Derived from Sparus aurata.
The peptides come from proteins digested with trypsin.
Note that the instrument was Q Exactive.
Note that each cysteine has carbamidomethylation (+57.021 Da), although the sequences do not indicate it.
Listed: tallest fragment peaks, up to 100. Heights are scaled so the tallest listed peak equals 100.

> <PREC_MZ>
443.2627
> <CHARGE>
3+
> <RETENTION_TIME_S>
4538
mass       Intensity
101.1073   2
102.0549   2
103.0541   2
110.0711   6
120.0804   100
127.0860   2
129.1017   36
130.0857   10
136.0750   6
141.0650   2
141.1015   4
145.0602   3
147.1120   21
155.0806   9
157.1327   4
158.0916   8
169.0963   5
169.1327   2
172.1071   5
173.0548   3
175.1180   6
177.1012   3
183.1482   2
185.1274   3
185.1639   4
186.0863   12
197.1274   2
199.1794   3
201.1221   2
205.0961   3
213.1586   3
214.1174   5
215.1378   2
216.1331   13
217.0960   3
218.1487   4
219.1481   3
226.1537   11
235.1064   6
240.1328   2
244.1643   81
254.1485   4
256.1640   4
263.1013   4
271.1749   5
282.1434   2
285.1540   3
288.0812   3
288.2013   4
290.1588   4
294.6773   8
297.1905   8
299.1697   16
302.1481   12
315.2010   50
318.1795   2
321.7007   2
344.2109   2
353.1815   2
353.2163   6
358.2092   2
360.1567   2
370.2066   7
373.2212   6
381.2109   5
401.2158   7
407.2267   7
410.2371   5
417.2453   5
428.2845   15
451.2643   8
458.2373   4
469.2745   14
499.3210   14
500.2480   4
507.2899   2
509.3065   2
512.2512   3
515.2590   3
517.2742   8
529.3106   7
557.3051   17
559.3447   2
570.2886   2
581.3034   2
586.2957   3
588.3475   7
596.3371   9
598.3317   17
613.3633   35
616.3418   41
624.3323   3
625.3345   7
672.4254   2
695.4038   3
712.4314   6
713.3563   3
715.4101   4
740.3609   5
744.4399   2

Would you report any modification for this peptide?
No.

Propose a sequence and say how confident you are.
SKVPGFVNAIAPK [99%]

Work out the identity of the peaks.
101.1073 imm(K); 120.0804 imm(F); 127.0860 int. PG-28; 129.1017 y1-18; 130.0857 y1-17; 141.1015 int. AP-28; 147.1120 y1; 155.0806 int. PG; 157.1327 int. AI-28; 158.0916 int. NA-28; 169.0963 int. AP; 169.1327 int. VP-28; 177.1012 int. GF-28; 185.1274 int. AI; 186.0863 int. NA; 197.1274 int. VP; 205.0961 int. GF; 214.1174 int. VN; 216.1331 b2; 226.1537 y2-18; 244.1643 y2; 254.1485 int. VPG; 256.1640 int. AIA; 285.1540 int. VNA; 297.1905 b3-18; 299.1697 int. NAI; 302.1481 int. PGF; 315.2010 b3; 353.2163 int. AIAP; 358.2092 b7^2+; 370.2066 int. NAIA; 401.2158 int. VPGF; 428.2845 y4; 451.2643 b5-18; 469.2745 b5; 499.3210 y5; 507.2899 b10^2+; 515.2590 int. PGFVN; 586.2957 int. PGFVNA; 588.3475 a6; 596.3371 y6-17; 598.3317 b6-18; 613.3633 y6; 616.3418 b6; 695.4038 y7-17; 712.4314 y7; 715.4101 b7